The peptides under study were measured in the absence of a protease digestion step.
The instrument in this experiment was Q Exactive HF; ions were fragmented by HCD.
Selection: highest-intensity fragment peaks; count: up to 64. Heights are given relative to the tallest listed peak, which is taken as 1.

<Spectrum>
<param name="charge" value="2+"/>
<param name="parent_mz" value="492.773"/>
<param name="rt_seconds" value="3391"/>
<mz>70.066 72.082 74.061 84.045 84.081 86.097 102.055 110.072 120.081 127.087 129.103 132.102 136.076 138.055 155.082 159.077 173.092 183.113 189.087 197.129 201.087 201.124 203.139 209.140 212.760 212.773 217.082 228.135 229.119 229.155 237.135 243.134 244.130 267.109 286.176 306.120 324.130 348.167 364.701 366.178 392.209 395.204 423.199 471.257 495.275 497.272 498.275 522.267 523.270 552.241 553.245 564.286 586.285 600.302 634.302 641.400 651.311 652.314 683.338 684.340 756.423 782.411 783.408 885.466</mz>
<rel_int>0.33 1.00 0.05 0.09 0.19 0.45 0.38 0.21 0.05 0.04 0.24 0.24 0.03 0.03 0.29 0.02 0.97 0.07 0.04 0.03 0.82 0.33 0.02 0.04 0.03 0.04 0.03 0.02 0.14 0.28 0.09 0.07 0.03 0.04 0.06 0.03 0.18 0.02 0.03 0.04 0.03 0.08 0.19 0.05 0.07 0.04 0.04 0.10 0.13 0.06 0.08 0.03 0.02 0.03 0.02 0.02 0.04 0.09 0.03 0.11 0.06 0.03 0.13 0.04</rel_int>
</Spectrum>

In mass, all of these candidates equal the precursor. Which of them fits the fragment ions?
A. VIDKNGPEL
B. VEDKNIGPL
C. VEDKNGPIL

B
Count the b and y ions that match: 2 for A, 8 for B and 6 for C.

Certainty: confident, 99%
Peak assignments:
70.066 → Imm-P
72.082 → Imm-V
84.045 → Imm-E-H2O
84.081 → Imm-K-NH3
86.097 → Imm-L/I
102.055 → Imm-E
132.102 → y1
201.124 → a2
229.119 → b2
229.155 → y2
286.176 → y3
471.257 → int. DKNI
586.285 → b5
641.400 → y6
756.423 → y7
885.466 → y8